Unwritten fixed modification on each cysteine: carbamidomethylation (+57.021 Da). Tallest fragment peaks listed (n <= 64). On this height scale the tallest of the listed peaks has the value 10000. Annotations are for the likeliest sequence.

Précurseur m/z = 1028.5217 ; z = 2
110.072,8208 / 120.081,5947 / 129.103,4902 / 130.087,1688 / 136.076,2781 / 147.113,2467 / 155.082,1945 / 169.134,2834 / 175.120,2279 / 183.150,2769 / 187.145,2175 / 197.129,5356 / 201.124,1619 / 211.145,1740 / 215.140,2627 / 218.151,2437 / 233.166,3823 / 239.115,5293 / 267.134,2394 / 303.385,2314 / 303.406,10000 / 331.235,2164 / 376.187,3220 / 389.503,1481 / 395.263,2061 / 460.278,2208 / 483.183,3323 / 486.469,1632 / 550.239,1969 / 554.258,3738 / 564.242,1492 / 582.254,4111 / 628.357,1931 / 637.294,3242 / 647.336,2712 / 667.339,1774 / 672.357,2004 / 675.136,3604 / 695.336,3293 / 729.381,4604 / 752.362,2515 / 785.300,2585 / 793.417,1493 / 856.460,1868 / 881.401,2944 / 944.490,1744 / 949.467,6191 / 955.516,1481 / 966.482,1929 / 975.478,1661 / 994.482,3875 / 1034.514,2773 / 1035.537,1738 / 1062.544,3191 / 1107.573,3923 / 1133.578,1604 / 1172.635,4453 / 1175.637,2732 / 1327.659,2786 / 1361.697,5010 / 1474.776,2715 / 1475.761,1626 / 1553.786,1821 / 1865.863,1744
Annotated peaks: 110.072 = immonium H; 129.103 = y1-H2O; 130.087 = y1-NH3; 136.076 = immonium Y; 147.113 = y1; 155.082 = internal GP; 201.124 = y2-NH3; 218.151 = y2; 239.115 = b2; 331.235 = y3; 460.278 = y4; 483.183 = b4; 554.258 = a5; 564.242 = b5-H2O; 582.254 = b5; 667.339 = a6; 672.357 = y6; 695.336 = b6; 729.381 = y7; 752.362 = b7; 881.401 = b8; 949.467 = y9; 994.482 = b9; 1062.544 = y10; 1107.573 = b10; 1175.637 = y11; 1327.659 = b12; 1361.697 = y13; 1474.776 = y14
Match: HTDEVLGELLGYGPDELAK
Est. probability: 99%
Monoisotopic mass: 2055.0161 Da
Precursor error: +6.2 ppm
Intensity explained: 50%
Protein match: LP04613p (Dmel\CG10877, Q9VDL4)
Species: Drosophila melanogaster
Precursor neutral mass: 2055.029 Da
Specificity: one end was not made by the enzyme
Order not fixed by the main ion series: H1-T2, D3-E4, G11-Y12, P14-D15

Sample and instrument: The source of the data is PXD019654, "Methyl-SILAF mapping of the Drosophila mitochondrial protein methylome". In terms of species, the sample is from Drosophila melanogaster. The peptides come from proteins digested with trypsin. Precursors were fragmented using HCD.